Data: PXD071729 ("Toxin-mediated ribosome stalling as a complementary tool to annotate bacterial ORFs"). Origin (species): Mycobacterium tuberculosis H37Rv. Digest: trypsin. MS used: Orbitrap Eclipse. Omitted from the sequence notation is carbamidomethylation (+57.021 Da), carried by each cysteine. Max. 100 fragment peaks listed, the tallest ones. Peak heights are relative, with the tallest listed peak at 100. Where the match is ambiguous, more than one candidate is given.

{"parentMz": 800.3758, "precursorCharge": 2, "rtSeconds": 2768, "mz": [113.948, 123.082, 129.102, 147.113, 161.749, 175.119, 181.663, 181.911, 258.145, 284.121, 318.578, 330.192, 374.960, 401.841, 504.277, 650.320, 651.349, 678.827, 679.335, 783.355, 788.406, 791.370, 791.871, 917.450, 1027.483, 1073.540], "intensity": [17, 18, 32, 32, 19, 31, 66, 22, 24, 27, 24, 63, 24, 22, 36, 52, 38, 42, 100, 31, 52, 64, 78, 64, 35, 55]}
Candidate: ENGPEGVEHFTQQK (firm, 99%)
Molecular formula: C68H102N20O25; Precursor mass error: +2.8 ppm; Explained intensity: 53%; Cleavages seen: 8 of 13; Source protein: Probable aldehyde dehydrogenase (Rv0223c, I6X8S7); Location: 463-476
What each peak is:
- y1-H2O, 129.102
- y1, 147.113
- y2-NH3, 258.145
- y4, 504.277
- y11++, 650.320
- y5, 651.349
- y12++, 678.827
- y6, 788.406
- parent-H2O++, 791.370
- parent-NH3++, 791.871
- y7, 917.450
- y9, 1073.540